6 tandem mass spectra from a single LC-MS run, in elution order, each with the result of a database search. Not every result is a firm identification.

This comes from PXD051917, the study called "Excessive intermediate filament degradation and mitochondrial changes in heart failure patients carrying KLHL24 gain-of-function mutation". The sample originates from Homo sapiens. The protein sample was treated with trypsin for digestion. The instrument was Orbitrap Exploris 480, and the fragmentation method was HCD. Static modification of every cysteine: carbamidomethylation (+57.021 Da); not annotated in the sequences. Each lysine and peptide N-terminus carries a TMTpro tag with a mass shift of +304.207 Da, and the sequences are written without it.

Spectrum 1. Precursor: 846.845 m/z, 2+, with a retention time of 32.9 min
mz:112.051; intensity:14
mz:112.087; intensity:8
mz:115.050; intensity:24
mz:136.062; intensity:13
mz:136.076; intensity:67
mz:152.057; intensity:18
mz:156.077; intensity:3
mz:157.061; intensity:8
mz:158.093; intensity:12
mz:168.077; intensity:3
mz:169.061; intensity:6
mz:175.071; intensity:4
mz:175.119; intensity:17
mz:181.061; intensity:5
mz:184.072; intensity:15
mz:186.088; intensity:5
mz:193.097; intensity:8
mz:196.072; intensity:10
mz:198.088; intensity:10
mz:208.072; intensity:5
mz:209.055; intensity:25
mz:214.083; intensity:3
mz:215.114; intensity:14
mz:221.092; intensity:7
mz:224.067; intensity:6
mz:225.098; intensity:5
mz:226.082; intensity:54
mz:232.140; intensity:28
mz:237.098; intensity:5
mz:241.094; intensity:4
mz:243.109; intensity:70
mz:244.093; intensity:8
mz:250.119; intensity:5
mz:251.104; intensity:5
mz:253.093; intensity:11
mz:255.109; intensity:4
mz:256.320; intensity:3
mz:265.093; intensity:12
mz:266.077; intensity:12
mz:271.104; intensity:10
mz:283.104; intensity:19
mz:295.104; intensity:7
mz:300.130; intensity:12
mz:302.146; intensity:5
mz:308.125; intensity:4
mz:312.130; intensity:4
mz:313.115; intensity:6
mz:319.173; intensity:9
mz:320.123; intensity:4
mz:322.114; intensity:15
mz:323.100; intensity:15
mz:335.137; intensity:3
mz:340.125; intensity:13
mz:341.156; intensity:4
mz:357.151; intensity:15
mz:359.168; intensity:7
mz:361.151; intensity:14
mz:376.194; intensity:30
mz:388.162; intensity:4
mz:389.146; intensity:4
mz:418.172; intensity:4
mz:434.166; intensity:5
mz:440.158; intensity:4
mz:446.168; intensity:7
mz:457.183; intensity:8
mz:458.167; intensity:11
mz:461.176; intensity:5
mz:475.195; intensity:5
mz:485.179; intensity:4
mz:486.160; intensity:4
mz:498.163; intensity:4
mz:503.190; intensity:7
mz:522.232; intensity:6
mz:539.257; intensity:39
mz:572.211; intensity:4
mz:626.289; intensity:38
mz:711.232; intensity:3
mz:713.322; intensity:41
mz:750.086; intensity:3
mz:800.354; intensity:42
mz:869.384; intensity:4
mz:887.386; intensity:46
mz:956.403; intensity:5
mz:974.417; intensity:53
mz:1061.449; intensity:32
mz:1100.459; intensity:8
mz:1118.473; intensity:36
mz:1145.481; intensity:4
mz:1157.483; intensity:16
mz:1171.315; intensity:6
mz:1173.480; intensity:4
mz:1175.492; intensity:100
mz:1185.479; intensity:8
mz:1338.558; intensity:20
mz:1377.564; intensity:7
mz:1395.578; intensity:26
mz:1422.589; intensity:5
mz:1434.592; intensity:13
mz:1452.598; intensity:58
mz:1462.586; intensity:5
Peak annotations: none
Plausible peptides: no peptide assigned

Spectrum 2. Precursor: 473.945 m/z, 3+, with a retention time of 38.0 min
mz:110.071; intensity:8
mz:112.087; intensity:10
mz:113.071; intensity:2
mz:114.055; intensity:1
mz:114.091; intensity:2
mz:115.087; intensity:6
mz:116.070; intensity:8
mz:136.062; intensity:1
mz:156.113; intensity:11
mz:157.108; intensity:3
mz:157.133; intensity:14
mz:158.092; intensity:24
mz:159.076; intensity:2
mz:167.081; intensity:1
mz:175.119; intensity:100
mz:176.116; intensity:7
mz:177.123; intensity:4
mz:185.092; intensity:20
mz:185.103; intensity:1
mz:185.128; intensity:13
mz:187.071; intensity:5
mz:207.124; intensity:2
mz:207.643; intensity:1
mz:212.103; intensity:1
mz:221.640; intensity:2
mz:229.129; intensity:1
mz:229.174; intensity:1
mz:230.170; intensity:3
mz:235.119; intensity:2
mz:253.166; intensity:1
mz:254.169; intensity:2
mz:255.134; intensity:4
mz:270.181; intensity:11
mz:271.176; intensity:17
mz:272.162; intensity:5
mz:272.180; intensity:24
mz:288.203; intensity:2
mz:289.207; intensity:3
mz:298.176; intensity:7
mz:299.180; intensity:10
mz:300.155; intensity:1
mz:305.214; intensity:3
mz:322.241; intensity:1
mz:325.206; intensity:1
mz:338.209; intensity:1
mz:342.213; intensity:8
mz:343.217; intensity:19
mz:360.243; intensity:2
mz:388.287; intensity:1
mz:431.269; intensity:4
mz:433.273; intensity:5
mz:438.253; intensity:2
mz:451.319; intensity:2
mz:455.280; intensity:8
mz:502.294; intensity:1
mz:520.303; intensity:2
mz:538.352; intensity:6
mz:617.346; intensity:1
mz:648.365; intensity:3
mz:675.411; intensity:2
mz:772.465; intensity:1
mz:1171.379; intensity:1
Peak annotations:
  110.071 Imm-H
  305.214 cleaved tag
  338.209 y3++
  433.273 b1+
  451.319 y1+
  502.294 b2-H2O+
  520.303 b2+
  538.352 y2+
  648.365 b3+
  675.411 y3+
  772.465 y4+
Plausible peptides: {"QSQPHSK": 0.90}
Calculated monoisotopic mass: 1418.8127 Da
From protein: Protein moonraker (KIAA0753, Q2KHM9)
Position in protein: 525-531
Protein's organism: Homo sapiens

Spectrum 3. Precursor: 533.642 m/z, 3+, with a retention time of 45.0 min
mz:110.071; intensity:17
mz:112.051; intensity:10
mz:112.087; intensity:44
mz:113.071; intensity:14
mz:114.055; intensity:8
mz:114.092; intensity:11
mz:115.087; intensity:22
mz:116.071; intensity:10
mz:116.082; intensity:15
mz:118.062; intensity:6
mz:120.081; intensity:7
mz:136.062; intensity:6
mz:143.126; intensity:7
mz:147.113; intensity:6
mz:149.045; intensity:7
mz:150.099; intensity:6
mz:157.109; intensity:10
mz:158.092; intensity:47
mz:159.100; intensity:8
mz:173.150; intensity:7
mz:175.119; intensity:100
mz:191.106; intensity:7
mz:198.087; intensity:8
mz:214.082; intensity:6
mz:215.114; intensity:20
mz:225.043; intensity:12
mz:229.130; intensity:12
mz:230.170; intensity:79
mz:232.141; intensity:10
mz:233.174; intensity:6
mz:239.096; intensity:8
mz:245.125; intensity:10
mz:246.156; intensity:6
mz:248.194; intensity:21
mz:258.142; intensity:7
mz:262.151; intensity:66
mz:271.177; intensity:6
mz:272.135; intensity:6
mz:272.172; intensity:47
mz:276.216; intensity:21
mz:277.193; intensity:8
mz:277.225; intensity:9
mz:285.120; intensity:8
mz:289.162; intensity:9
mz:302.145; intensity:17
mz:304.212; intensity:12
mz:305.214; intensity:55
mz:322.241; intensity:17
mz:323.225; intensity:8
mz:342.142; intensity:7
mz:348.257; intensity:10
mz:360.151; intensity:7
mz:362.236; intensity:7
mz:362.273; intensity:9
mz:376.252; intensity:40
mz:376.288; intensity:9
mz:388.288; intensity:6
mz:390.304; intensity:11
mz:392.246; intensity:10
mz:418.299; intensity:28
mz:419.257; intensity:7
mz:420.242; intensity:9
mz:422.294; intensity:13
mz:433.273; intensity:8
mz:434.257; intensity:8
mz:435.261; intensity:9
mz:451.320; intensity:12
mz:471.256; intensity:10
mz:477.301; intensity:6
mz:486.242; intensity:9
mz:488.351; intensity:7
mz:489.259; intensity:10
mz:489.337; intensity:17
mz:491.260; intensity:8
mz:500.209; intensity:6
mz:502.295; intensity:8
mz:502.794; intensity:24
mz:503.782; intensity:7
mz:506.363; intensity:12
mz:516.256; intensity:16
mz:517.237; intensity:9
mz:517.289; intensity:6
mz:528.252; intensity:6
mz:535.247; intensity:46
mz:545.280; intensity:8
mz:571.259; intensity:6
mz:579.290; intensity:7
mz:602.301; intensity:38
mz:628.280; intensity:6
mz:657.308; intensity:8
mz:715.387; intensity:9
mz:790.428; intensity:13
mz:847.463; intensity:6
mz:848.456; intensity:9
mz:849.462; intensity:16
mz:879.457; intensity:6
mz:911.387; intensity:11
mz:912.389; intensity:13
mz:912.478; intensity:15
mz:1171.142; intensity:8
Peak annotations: none
Plausible peptides: unidentified

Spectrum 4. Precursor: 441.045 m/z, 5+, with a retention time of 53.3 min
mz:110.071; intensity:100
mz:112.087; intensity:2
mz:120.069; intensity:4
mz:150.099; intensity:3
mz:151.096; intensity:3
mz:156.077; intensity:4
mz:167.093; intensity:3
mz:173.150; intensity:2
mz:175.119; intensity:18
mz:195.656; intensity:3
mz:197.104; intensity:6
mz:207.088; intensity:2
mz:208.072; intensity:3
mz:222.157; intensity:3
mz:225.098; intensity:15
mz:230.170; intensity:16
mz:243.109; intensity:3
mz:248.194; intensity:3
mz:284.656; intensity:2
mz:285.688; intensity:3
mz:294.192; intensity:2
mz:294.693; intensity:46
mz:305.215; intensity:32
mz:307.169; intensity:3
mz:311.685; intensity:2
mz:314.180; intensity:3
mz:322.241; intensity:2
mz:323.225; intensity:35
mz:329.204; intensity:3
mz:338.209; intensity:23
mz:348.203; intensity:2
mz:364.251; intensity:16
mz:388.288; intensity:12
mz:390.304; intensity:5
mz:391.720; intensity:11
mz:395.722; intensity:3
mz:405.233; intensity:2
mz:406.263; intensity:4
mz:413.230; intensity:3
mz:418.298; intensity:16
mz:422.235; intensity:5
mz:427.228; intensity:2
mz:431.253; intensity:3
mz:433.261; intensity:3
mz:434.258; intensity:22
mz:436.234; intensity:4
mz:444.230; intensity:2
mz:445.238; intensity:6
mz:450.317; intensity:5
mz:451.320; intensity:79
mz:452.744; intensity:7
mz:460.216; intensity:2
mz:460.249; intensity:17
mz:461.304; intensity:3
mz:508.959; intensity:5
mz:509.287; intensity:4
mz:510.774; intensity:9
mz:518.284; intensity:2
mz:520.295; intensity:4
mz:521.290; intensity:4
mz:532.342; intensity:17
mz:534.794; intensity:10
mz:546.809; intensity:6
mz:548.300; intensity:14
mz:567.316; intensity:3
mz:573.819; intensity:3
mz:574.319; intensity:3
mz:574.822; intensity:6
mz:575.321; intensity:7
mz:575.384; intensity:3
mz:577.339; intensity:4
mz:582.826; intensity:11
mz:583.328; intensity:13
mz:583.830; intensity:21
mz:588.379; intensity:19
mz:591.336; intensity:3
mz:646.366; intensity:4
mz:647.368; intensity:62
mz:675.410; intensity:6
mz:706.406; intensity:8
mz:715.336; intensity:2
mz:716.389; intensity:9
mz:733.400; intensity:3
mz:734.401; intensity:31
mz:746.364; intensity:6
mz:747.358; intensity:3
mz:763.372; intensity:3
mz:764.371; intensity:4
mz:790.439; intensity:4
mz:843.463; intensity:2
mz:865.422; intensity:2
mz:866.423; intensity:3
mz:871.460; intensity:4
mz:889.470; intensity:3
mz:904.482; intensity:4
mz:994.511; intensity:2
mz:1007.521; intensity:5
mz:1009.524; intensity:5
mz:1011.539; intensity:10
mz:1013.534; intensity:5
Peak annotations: none
Plausible peptides: unassigned

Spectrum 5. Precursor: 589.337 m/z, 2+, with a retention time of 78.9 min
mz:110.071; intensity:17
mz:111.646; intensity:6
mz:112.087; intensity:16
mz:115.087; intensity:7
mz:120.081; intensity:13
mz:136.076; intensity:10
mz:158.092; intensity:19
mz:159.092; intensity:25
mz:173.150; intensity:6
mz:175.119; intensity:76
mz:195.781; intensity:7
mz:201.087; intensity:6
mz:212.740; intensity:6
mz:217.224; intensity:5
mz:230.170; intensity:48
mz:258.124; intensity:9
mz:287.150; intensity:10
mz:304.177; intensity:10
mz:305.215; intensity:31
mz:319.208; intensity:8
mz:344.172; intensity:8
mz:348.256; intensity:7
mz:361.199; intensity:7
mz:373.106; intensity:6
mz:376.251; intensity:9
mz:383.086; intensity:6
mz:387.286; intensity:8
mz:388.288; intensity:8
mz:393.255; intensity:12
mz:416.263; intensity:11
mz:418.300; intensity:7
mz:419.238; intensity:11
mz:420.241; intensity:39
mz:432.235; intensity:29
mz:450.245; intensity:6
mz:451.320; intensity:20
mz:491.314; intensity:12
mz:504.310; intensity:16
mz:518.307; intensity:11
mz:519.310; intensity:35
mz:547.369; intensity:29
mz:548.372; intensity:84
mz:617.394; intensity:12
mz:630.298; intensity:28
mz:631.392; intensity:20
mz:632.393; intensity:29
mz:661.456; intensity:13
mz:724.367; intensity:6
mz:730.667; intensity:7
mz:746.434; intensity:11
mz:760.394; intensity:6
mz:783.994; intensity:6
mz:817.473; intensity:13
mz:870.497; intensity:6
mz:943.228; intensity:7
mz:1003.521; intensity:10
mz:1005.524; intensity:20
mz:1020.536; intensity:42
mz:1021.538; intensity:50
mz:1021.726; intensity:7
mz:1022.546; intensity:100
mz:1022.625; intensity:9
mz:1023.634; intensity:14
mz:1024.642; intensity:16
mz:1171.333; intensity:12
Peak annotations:
  112.087 Imm-R-NH3
  158.092 y1-NH3+
  159.092 Imm-W
  175.119 y1+
  305.215 cleaved tag
  344.172 y2-NH3+
  348.256 a1+
  361.199 y2+
  376.251 b1+
  432.235 y3+
  504.310 b2+
  617.394 b3+
  746.434 b4+
  817.473 b5+
Plausible peptides: {"AQLEAWR": 0.80}

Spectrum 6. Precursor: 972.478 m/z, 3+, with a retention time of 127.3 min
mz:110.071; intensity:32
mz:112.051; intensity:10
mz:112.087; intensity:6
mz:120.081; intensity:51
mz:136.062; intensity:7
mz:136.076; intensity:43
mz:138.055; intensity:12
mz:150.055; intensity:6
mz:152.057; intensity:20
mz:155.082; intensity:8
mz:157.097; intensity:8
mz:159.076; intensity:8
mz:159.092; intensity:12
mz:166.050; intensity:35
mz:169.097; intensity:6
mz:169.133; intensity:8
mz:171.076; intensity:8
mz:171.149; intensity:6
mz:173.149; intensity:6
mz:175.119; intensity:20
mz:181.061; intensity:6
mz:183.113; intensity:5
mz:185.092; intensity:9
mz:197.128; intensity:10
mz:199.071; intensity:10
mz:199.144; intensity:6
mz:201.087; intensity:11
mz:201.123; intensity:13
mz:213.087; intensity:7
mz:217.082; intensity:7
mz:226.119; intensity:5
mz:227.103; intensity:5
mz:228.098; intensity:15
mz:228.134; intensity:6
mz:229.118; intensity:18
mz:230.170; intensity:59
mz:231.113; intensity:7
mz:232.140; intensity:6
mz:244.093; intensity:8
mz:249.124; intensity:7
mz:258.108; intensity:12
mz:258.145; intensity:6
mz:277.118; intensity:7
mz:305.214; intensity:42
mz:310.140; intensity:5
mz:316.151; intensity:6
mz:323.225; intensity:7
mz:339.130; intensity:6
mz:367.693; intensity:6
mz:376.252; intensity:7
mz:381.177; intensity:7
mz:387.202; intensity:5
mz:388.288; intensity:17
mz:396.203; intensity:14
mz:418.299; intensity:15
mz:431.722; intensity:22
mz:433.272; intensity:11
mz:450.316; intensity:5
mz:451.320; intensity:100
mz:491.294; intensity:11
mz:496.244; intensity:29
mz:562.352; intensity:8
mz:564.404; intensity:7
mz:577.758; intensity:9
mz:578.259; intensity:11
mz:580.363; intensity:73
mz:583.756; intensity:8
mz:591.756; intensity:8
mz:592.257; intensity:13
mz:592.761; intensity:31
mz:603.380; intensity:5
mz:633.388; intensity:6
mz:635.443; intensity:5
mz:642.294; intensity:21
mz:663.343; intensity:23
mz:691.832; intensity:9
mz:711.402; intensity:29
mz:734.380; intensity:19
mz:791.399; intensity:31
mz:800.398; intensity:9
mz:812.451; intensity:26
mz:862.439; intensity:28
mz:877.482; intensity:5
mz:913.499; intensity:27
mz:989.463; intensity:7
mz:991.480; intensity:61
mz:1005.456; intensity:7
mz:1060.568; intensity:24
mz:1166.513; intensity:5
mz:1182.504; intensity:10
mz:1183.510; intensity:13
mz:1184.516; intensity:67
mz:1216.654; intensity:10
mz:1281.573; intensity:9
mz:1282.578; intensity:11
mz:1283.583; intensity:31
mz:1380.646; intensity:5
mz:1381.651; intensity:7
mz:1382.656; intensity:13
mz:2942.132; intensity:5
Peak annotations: none
Plausible peptides: unknown